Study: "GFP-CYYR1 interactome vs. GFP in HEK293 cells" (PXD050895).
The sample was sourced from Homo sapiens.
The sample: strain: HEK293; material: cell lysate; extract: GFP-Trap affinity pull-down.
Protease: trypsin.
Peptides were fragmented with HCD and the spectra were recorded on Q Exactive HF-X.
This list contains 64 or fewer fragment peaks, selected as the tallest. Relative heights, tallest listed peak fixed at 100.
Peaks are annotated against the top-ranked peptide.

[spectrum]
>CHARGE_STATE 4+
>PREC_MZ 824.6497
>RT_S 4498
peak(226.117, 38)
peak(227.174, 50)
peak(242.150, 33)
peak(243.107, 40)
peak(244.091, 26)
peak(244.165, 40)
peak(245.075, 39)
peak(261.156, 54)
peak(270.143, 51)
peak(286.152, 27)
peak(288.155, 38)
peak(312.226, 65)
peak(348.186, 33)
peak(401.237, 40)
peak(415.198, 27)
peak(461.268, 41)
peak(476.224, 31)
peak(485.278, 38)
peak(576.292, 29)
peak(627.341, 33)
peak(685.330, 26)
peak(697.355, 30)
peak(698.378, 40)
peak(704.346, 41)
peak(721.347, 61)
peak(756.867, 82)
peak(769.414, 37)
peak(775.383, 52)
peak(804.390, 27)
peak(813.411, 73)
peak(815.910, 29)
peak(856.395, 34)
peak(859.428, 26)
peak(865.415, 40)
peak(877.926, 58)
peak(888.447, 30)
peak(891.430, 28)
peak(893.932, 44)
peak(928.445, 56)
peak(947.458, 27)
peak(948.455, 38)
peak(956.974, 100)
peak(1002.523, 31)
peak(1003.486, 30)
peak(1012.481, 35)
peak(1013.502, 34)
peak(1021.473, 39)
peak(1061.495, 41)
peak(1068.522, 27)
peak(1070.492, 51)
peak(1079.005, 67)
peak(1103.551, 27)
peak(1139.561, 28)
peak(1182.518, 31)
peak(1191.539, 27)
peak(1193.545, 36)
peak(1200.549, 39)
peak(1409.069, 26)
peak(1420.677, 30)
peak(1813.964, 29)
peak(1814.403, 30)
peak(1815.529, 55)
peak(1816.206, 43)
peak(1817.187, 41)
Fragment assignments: y2 = 261.156, y3 = 348.186, y4 = 461.268, y5 = 576.292, y6 = 704.346, y7 = 775.383, y9 = 1002.523, y10 = 1139.561, y13 2+ = 721.347, y14 2+ = 756.867, y15 2+ = 813.411, y16 2+ = 877.926, y17 2+ = 928.445, y18 2+ = 956.974, y19 2+ = 1021.473, y20 2+ = 1079.005, y30 3+ = 1061.495, b3 = 312.226, b5 = 627.341, b6 = 698.378, b7 = 769.414, b10 = 1068.522, y15-H2O 2+ = 804.390, y18-NH3 2+ = 948.455, y19-H2O 2+ = 1012.481, y20-NH3 2+ = 1070.492, y23-NH3 2+ = 1191.539, internal QN = 243.107, internal QD = 244.091, internal DE = 245.075, internal VW = 286.152
Putative peptide: LVVWEAAQNGADEGTELASNTHNIAQDLSNK
ID confidence: firm, 99%
Elemental formula: C139H219N41O52; Precursor error: -1.7 ppm; Intensity explained: 55%; Bonds covered: 22 of 30; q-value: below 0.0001; Protein match: Ubiquitin-associated protein 2 (UBAP2, Q5T6F2); Protein positions: 212-242; Taxon: Homo sapiens; Measured neutral mass: 3294.570 Da; Residues the ladder does not order: W4-E5, Q8-G10, S19-T21, N23-I24, N30-K31